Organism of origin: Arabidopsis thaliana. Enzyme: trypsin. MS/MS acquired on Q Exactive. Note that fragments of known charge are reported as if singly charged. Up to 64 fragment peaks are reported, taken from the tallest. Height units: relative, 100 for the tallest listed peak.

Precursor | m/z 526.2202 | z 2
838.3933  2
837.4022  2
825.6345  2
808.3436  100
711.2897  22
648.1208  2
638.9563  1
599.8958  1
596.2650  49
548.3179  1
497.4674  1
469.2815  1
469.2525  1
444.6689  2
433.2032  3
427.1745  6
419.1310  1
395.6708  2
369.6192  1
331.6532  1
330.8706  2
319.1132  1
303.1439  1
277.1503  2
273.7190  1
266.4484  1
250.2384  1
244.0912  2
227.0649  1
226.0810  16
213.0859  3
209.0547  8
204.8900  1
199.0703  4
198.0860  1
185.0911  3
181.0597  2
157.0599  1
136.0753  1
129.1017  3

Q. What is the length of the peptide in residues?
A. Its length is 8 residues.

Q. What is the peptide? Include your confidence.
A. ENPDYREE (firm)

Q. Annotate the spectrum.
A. 808.34: y6, 596.27: y4, 711.29: y5, 226.08: b2-H2O, 213.09: int PD, 433.20: y3, 185.09: int PD-CO, 395.67: y6-H2O^2, 244.09: b2, 227.06: b2-NH3, 136.08: immonium Y